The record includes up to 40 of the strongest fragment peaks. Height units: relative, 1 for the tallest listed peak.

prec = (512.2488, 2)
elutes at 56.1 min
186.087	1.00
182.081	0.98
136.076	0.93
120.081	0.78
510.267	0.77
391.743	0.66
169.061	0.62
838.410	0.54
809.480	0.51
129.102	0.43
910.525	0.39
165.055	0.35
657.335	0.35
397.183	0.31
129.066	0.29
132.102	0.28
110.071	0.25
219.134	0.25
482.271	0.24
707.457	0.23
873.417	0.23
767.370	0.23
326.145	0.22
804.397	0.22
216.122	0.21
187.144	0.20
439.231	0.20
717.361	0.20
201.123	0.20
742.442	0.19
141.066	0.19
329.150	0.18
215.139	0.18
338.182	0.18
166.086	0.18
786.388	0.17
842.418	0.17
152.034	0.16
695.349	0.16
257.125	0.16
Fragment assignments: 186.087 = b2, 182.081 = y1, 136.076 = immonium Y, 120.081 = immonium F, 169.061 = b2-NH3, 838.410 = y7, 397.183 = int ATSH, 110.071 = immonium H, 767.370 = y6, 326.145 = int TSH, 439.231 = int TSHI, 329.150 = y2, 338.182 = int SHI, 842.418 = b8, 695.349 = b7, 257.125 = b3
Leading candidate: GQATSHIFY 99%
PTMs: none; Elemental formula: C47H66N12O14; Theoretical neutral mass: 1022.4821 Da; Mass error: +0.9 ppm; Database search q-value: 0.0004; Residues whose order the peaks leave open: G1-Q2, T4-I7

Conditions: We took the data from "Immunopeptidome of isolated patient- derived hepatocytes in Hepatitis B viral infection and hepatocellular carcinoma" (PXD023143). The sample derives from Homo sapiens. Sample details: extract: HLA-I bound peptides (immunoprecipitation). Data were acquired on peptides that had not been treated with a protease. Precursors were fragmented using HCD; instrument: Orbitrap Fusion Lumos.